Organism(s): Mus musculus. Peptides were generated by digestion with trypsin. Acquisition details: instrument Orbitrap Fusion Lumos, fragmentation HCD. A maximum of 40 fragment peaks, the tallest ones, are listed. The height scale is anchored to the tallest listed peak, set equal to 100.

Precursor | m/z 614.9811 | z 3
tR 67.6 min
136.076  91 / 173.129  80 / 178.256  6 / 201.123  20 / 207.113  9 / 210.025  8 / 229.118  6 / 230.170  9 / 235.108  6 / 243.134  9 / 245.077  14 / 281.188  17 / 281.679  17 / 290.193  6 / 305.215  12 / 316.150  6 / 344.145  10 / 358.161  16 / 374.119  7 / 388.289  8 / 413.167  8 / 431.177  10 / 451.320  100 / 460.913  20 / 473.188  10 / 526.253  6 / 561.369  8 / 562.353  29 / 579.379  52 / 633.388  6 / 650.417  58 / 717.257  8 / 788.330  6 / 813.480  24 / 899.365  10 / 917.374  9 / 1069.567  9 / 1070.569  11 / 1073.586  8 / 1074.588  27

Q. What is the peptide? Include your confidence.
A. SIDDLEDELYAQK[TMTpro] (prob. 99%)

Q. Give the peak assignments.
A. y1 (451.320), y2 (579.379), y2(2+) (290.193), y3 (650.417), y4 (813.480), b2 (201.123), b3 (316.150), b4 (431.177), b7 (788.330), b8 (917.374), y2-H2O (561.369), y2-NH3 (562.353), y2-NH3(2+) (281.679), y3-NH3 (633.388), b4-H2O (413.167), b5-H2O (526.253), b8-H2O (899.365), a2 (173.129), internal YA-CO (207.113), internal ID (229.118), internal YA (235.108), internal LE (243.134), internal ED (245.077), internal IDD (344.145), internal DLE (358.161), internal EDE (374.119), internal DDLE (473.188), imm. Y (136.076), intact tag (305.215)

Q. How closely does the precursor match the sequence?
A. The theoretical m/z is 614.9813, which gives an error of -0.2 ppm.

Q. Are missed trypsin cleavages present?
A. There are none.

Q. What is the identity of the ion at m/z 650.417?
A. What appears at m/z 650.417 is y3, namely the last 3 residues (AQK), charge 1+.